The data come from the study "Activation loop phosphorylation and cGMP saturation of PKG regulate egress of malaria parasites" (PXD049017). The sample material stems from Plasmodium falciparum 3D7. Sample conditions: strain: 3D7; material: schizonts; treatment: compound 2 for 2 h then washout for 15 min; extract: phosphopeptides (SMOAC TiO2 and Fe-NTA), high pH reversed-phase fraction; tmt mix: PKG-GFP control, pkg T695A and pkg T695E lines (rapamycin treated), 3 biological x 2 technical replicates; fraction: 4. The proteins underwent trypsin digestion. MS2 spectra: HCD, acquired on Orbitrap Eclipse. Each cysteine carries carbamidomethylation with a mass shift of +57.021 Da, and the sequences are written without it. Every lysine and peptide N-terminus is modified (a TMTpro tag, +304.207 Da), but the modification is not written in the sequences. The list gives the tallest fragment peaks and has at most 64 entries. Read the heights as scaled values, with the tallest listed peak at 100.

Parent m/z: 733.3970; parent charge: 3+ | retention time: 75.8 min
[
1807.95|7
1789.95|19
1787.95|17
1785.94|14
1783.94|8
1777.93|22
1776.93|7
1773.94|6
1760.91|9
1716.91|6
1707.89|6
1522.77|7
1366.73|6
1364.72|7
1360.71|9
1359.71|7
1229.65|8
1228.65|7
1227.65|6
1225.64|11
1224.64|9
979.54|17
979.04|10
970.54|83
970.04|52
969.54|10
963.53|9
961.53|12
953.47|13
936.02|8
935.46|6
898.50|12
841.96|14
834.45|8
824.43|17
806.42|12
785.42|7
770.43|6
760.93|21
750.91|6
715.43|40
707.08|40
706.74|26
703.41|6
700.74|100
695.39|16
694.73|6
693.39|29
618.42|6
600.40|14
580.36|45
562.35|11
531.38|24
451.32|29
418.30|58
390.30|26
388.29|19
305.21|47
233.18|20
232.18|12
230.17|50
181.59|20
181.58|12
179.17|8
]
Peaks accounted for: 305.21 is intact tag; 390.30 is a1; 418.30 is b1; 451.32 is y1; 531.38 is b2; 562.35 is y2-H2O; 580.36 is y2; 600.40 is b3-H3PO4; 693.39 is y6++; 695.39 is y3; 700.74 is parent-H3PO4+++; 703.41 is b7-H3PO4++; 715.43 is b4-H3PO4; 750.91 is y7++; 760.93 is b8-H3PO4++; 785.42 is y8-H3PO4++; 806.42 is y4-H2O; 824.43 is y4; 841.96 is y9-H3PO4++; 935.46 is y5-H2O; 953.47 is y5
Interpretation: LLS[Phospho]DKEEDEK
Reliability: near certain, 99%
From protein: RNA-binding protein, putative (PF3D7_0416000, Q8I1S7); Location: 50-59; Organism: Plasmodium falciparum; Neutral mass: 2197.169 Da